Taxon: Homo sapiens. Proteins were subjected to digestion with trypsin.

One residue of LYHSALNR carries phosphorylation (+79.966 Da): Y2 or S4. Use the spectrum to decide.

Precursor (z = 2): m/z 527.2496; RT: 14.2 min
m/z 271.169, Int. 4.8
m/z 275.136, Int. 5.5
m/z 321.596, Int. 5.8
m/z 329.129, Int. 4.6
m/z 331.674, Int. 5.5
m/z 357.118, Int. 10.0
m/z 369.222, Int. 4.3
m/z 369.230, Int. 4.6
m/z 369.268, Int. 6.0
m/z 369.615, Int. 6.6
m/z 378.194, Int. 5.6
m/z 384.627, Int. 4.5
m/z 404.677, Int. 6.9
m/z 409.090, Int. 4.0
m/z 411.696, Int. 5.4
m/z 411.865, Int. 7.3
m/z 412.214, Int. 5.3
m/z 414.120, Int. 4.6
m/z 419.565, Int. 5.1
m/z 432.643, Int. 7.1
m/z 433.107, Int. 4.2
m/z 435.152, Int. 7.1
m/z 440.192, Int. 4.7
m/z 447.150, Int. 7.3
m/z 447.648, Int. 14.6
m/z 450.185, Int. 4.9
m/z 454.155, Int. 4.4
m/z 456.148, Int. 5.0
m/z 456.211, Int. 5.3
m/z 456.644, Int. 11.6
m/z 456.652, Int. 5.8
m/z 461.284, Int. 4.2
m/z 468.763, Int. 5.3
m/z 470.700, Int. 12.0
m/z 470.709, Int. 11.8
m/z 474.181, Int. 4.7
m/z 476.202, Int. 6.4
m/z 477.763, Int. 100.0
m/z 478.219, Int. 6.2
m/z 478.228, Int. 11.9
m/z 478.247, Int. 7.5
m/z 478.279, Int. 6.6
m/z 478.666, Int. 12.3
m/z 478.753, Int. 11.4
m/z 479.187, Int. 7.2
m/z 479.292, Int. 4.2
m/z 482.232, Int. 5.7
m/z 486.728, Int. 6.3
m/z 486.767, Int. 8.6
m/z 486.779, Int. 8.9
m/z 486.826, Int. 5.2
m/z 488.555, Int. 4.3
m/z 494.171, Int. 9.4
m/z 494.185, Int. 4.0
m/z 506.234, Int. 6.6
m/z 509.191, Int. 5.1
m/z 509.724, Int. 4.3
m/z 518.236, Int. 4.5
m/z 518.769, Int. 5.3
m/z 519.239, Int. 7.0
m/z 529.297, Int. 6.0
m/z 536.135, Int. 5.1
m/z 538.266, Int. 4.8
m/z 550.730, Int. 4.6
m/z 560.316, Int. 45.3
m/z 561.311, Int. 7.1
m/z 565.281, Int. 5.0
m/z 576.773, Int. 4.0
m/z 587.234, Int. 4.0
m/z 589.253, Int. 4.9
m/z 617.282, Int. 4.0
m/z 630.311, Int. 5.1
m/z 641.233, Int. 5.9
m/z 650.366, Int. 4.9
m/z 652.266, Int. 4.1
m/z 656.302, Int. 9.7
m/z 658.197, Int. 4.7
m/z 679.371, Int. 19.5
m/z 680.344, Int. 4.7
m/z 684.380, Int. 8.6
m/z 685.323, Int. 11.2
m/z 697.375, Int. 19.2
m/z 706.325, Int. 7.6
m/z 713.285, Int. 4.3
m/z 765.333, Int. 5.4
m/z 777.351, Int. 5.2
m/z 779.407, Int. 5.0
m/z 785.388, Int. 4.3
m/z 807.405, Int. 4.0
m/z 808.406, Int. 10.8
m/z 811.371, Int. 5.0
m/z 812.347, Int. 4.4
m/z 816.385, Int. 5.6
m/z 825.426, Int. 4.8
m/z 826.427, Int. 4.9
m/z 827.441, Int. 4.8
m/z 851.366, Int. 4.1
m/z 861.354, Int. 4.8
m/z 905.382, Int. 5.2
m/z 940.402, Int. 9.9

The modification must be on Y2, not on S4, to fit b2 at 357.118, y5 at 560.316 and y6 at 697.375. The site is Y2, that is, LY[Phospho]HSALNR.

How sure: confident, 99%
Fragment ions: 560.316 y5; 697.375 y6; 940.402 y7; 470.709 y7 2+; 357.118 b2; 494.185 b3; 765.333 b6; 440.192 b7 2+; 680.344 y6-NH3; 329.129 a2